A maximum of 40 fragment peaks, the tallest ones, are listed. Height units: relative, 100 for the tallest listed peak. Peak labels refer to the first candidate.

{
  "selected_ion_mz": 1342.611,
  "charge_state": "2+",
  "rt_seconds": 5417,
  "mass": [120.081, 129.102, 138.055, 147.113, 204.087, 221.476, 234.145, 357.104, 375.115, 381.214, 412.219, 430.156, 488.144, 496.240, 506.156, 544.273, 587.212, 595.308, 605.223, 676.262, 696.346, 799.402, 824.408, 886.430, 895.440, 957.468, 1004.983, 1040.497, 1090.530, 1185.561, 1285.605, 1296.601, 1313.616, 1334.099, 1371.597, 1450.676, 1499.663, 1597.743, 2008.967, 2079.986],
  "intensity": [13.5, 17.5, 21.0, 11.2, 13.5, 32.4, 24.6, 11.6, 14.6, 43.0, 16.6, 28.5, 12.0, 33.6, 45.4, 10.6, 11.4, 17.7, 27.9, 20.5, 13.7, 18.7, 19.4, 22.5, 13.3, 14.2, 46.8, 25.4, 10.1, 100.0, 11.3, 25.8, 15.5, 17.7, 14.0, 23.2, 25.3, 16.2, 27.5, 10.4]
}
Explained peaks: 147.113 y1 +K; 234.145 y2 +S; 381.214 y3 +F; 496.240 y4 +D; 595.308 y5 +V; 799.402 y7 +GF; 886.430 y8 +S; 957.468 y9 +A; 1185.561 y11 +PM; 1313.616 y12 +Q; 1450.676 y13 +H; 1597.743 y14 +F; 2008.967 y18; 1004.983 y18++; 2079.986 y19 +A; 1040.497 y19++; 375.115 b4; 506.156 b5 +M; 605.223 b6 +V; 676.262 b7 +A; 1371.597 b13; 1499.663 b14 +Q; 129.102 y1-H2O; 1296.601 y12-NH3; 357.104 b4-H2O; 488.144 b5-H2O; 587.212 b6-H2O; 1334.099 parent-NH3++; 412.219 PSNI internal; 696.346 PSNIFH internal; 120.081 imm F
Peptide call: DDSGMVAPSNIFHQPMASGFVDFSK
Match probability: 99%
Alternatives: n/a
Modifications: none; Elemental formula: C118H174N30O38S2; Matched intensity: 82%; Backbone bonds with an ion: 16 of 24; Source protein: Ankyrin repeat and KH domain-containing protein 1 (ANKHD1, Q8IWZ3); Position in protein: 2444-2468; Taxon: Homo sapiens; Measured neutral mass: 2683.207 Da

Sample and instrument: The sample is from Homo sapiens. Conditions of this sample: material: bladder tissue; method: LC-MS/MS, Q Exactive HF. Enzymatic digestion was performed using trypsin. Which fragmentation method? HCD.